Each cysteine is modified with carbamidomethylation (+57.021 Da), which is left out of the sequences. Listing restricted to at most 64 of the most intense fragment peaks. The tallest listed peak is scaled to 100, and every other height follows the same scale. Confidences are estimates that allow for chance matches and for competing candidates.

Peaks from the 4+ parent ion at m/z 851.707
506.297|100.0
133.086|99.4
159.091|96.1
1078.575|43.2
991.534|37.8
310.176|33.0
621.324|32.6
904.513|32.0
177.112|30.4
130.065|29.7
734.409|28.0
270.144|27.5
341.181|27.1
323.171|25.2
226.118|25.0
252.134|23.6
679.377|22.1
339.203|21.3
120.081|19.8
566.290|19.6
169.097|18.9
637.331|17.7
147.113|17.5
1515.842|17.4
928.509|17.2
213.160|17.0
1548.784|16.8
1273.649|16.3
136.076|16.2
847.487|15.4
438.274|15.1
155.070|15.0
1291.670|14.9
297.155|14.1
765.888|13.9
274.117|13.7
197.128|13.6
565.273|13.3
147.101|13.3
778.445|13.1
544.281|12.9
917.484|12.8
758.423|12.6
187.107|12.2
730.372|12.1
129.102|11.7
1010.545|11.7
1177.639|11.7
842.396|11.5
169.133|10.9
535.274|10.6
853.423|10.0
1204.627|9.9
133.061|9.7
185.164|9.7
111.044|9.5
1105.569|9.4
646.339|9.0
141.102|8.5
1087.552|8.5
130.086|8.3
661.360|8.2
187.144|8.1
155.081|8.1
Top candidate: IDQAHPVGVTSVSWAPATAPGALVSSGLLDPVYK, probability 99%
Mods: none
Molecular formula: C155H243N39O47
Intensity explained: 70%
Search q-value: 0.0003
Protein: Protein transport protein SEC13 homolog B (SEC13B, O64740)
Position in protein: 145-178
Measured neutral mass: 3402.799 Da
Order not shown by the fragments: I1-H5, P6-V9, T10-S11, W14-A15, P16-A19, P20-L23, P31-V32
Explained peaks: y1+ at 147.11, y2+ at 310.18, y4+ at 506.30, y5+ at 621.32, y6+ at 734.41, y7+ at 847.49, y8+ at 904.51, y10+ at 1078.58, y11+ at 1177.64, y15+ at 1515.84, y15++ at 758.42, y19++ at 928.51, b5+ at 565.27, b9+ at 917.48, b11+ at 1105.57, b12+ at 1204.63, b13+ at 1291.67, b13++ at 646.34, b15+ at 1548.78, y1-H2O+ at 129.10, y1-NH3+ at 130.09, b11-H2O+ at 1087.55, b11-H2O++ at 544.28, b13-H2O+ at 1273.65, b13-H2O++ at 637.33, b14-H2O++ at 730.37, b15-H2O++ at 765.89, int AP-CO at 141.10, int PG at 155.08, int AP at 169.10, int PV-CO at 169.13, int LV-CO at 185.16, int SV at 187.11, int PV at 197.13, int LV at 213.16, int APG at 226.12, int PAT-H2O at 252.13, int PAT at 270.14, int SW at 274.12, int APGA at 297.16, int PGAL at 339.20, int APAT at 341.18, int PGALV at 438.27, Y immonium at 136.08, W immonium at 159.09

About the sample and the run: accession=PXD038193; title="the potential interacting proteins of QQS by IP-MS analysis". In terms of species, the sample is from Arabidopsis thaliana. Sample conditions: material: anthers; time: flower stage 12-15; genotype: QQS overexpression (35S:QQS-Flag); extract: anti-FLAG immunoprecipitation. Digestion of the proteins employed trypsin. Instrument = LTQ; fragmentation = HCD.